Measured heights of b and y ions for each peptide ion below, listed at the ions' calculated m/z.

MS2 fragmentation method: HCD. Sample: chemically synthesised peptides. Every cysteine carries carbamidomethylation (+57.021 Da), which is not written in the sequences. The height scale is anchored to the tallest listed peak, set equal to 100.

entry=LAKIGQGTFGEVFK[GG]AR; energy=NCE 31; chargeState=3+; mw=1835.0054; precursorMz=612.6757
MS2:
• 175.119;8 [y1]
• 185.128;10 [b2]
• 246.156;17 [y2]
• 313.223;5 [b3]
• 318.185;13 [y4++]
• 367.719;10 [y5++]
• 385.232;3 [b8++]
• 426.307;9 [b4]
• 432.240;2 [y6++]
• 460.751;3 [y7++]
• 483.329;2 [b5]
• 487.277;2 [b10++]
• 488.294;33 [y3]
• 534.285;6 [y8++]
• 551.798;4 [b11++]
• 584.809;1 [y9++]
• 601.332;2 [b12++]
• 611.388;4 [b6]
• 613.320;48 [y10++]
• 635.362;100 [y4]
• 668.409;4 [b7]
• 705.860;4 [y12++]
• 734.431;46 [y5]
• 762.402;4 [y13++]
• 769.457;12 [b8]
• 795.936;1 [b14++]
• 826.449;11 [y14++]
• 861.968;8 [y15++]
• 863.473;18 [y6]
• 916.525;4 [b9]
• 920.495;48 [y7]
• 973.547;4 [b10]
• 1067.563;15 [y8]
• 1102.589;11 [b11]
• 1168.611;2 [y9]
• 1201.658;2 [b12]
• 1225.632;2 [y10]
• 1410.712;1 [y12]

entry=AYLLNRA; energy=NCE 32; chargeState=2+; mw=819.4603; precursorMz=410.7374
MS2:
• 235.108;23 [b2]
• 246.156;2 [y2]
• 348.192;2 [b3]
• 360.199;21 [y3]
• 473.283;70 [y4]
• 586.367;100 [y5]
• 749.430;8 [y6]

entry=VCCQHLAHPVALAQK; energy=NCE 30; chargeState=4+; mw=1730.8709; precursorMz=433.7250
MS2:
• 147.113;91 [y1]
• 260.106;15 [b2]
• 275.171;10 [y2]
• 346.208;20 [y3]
• 363.729;97 [y7++]
• 459.293;15 [y4]
• 503.721;34 [b8++]
• 530.330;100 [y5]
• 544.941;44 [y14+++]
• 552.247;16 [b9++]
• 592.849;13 [y11++]
• 629.398;35 [y6]
• 637.300;35 [b11++]
• 726.451;88 [y7]
• 869.376;17 [b7]

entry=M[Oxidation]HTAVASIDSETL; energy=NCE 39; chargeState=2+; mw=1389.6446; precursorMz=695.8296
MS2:
• 132.102;41 [y1]
• 233.150;90 [y2]
• 285.102;100 [b2]
• 357.666;7 [b7++]
• 386.149;54 [b3]
• 457.186;54 [b4]
• 556.255;71 [b5]
• 627.292;52 [b6]
• 714.324;51 [b7]
• 827.408;3 [b8]
• 942.435;10 [b9]
• 1029.467;3 [b10]

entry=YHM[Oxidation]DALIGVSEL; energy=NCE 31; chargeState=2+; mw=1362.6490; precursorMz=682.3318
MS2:
• 132.102;16 [y1]
• 261.145;10 [y2]
• 301.130;15 [b2]
• 348.177;25 [y3]
• 430.702;5 [b7++]
• 448.165;9 [b3]
• 459.213;10 [b8++]
• 504.266;3 [y5]
• 508.747;3 [b9++]
• 552.263;4 [b10++]
• 563.192;8 [b4]
• 617.350;5 [y6]
• 634.229;49 [b5]
• 747.313;100 [b6]
• 860.397;63 [b7]
• 917.419;84 [b8]
• 1016.487;33 [b9]
• 1103.519;6 [b10]

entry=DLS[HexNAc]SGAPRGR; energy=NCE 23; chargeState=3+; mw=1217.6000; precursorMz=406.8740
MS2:
• 175.119;5 [y1]
• 229.118;38 [b2]
• 232.140;4 [y2]
• 307.180;11 [y6++]
• 350.696;17 [y7++]
• 485.294;16 [y4]
• 495.752;100 [y8++]
• 613.353;4 [y6]
• 700.385;11 [y7]

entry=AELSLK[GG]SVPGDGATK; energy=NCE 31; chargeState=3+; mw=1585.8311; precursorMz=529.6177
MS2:
• 147.113;3 [y1]
• 201.087;21 [b2]
• 248.160;2 [y2]
• 314.171;5 [b3]
• 319.198;1 [y3]
• 323.164;47 [y7++]
• 376.219;6 [y4]
• 401.203;4 [b4]
• 491.246;8 [y5]
• 537.283;4 [y10++]
• 548.267;14 [y6]
• 593.825;3 [y11++]
• 634.828;1 [b12++]
• 637.341;2 [y12++]
• 645.320;100 [y7]
• 693.883;3 [y13++]
• 744.389;3 [y8]
• 756.425;3 [b6]
• 831.421;9 [y9]
• 843.457;6 [b7]
• 942.525;2 [b8]

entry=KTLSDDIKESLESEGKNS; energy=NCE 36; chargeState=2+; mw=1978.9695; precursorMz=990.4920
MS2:
• 106.050;14 [y1]
• 220.093;19 [y2]
• 230.150;43 [b2]
• 343.234;29 [b3]
• 348.188;67 [y3]
• 405.209;100 [y4]
• 430.266;19 [b4]
• 534.252;33 [y5]
• 545.293;57 [b5]
• 621.284;52 [y6]
• 660.320;100 [b6]
• 750.326;29 [y7]
• 773.404;81 [b7]
• 816.902;14 [b15++]
• 863.411;14 [y8]
• 880.949;38 [b16++]
• 901.499;29 [b8]
• 937.971;38 [b17++]
• 950.443;29 [y9]
• 1079.485;14 [y10]
• 1207.580;29 [y11]
• 1230.658;14 [b11]
• 1359.700;14 [b12]

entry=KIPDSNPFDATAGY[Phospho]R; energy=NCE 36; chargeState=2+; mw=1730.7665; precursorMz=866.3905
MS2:
• 175.119;25 [y1]
• 539.224;6 [y9++]
• 546.207;6 [y4]
• 647.255;8 [y5]
• 718.292;56 [y6]
• 745.801;19 [y13++]
• 833.319;17 [y7]
• 980.387;7 [y8]
• 1077.440;100 [y9]
• 1278.515;16 [y11]
• 1393.542;7 [y12]
• 1490.595;23 [y13]

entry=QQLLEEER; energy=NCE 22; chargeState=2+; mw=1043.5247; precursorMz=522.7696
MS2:
• 175.119;5 [y1]
• 257.124;16 [b2]
• 304.162;16 [y2]
• 338.169;3 [y5++]
• 370.208;6 [b3]
• 394.711;17 [y6++]
• 433.204;40 [y3]
• 458.740;1 [y7++]
• 483.293;2 [b4]
• 562.247;100 [y4]
• 675.331;55 [y5]
• 788.415;42 [y6]
• 916.473;2 [y7]

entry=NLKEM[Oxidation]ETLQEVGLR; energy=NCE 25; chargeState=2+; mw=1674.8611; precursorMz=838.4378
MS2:
• 345.224;14 [y3]
• 485.272;14 [b4]
• 701.394;14 [y6]
• 724.874;100 [y12++]
• 781.416;14 [y13++]
• 915.526;14 [y8]
• 1044.568;14 [y9]
• 1191.604;29 [y10]
• 1320.646;43 [y11]

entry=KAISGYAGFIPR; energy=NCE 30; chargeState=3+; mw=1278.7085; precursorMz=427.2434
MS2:
• 175.119;14 [y1]
• 193.132;2 [y3++]
• 200.139;1 [b2]
• 266.666;3 [y4++]
• 272.172;64 [y2]
• 313.223;4 [b3]
• 385.256;44 [y3]
• 400.255;2 [b4]
• 457.277;37 [b5]
• 532.324;33 [y4]
• 589.346;100 [y5]
• 620.340;60 [b6]
• 660.383;26 [y6]
• 691.377;6 [b7]
• 748.399;13 [b8]
• 895.467;6 [b9]